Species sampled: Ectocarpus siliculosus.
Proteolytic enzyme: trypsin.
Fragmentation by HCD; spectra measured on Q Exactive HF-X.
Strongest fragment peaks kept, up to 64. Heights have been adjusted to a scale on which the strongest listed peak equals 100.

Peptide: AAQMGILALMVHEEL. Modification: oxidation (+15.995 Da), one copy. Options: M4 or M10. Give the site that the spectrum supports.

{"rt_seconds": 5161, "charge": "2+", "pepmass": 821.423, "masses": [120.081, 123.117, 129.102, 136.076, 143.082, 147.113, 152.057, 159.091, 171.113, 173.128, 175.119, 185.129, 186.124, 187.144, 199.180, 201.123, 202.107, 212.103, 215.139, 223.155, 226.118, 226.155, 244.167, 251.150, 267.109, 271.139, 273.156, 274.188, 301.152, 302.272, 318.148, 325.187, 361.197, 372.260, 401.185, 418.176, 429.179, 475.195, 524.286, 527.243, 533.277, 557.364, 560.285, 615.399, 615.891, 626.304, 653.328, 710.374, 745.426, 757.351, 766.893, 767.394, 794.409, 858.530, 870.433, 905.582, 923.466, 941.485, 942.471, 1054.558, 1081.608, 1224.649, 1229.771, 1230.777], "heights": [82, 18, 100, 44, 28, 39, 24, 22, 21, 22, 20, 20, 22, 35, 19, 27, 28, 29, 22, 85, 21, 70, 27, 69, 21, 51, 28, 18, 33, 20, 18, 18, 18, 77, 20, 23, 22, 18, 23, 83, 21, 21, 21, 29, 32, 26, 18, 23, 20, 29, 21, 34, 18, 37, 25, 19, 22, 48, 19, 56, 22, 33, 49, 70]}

M4 carries the modification: AAQM(ox)GILALMVHEEL. There is a fit between y8 at 941.485, y9 at 1054.558 and y11 at 1224.649 and M4, and none between y8 at 941.485, y9 at 1054.558 and y11 at 1224.649 and M10.

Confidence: almost certain, 99%
Peak identities: y4 = 527.243, y5 = 626.304, y6 = 757.351, y7 = 870.433, y8 = 941.485, y9 = 1054.558, y11 = 1224.649, b2 = 143.082, b3 = 271.139, b4 = 418.176, b5 = 475.195, y8-H2O = 923.466, int M(ox)GI = 318.148